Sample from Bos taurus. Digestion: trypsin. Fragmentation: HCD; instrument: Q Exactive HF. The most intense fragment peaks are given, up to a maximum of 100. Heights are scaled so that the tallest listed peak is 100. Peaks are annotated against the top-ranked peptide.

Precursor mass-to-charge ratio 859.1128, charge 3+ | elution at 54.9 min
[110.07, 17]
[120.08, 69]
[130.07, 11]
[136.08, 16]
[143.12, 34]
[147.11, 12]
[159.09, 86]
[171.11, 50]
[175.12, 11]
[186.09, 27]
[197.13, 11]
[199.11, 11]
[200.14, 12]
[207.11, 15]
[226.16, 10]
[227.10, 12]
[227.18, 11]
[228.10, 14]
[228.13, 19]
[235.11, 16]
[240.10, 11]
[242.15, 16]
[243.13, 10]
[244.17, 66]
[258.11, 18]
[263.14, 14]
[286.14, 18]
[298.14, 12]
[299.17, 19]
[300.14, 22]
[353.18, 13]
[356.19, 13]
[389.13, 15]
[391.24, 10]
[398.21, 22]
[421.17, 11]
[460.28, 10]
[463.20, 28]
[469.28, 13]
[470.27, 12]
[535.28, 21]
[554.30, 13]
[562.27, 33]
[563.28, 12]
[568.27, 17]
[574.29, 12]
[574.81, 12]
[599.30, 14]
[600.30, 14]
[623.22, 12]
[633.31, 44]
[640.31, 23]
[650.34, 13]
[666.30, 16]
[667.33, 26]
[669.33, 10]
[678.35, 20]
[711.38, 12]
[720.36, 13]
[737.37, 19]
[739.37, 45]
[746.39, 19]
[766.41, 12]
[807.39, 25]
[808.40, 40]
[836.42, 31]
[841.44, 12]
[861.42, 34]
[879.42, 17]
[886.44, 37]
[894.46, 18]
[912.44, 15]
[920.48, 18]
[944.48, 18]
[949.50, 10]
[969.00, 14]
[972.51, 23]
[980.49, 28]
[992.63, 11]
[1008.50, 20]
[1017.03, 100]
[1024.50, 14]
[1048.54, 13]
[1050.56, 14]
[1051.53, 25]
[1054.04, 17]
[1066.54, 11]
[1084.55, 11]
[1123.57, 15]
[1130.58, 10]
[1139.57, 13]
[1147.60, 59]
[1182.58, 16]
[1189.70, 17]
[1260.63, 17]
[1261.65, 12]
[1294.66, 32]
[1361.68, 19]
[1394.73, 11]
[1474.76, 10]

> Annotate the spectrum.
y1 +K = 147.11, y2 +P = 244.17, y3 +F = 391.24, y4 +Y = 554.30, y5 +D = 669.33, y8 +VQQ = 1024.50, y9 +V = 1123.57, y10 +H = 1260.63, y11 +T = 1361.68, y12 +L = 1474.76, y17++ = 972.51, y18++ +Y = 1054.04, b2 +AV = 171.11, b3 +A = 242.15, b4 +N = 356.19, b5 +L = 469.28, y2-H2O = 226.16, b11-NH3 = 1084.55, a2 = 143.12, int ANL = 299.17, H immonium = 110.07, F immonium = 120.08, Y immonium = 136.08

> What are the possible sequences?
1. AVANLYGPLMALTHVVQQDYFPK, 0.99

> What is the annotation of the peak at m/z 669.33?
That peak, m/z 669.33, is y5: the last 5 residues (DYFPK), charge 1+.

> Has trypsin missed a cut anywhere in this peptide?
None.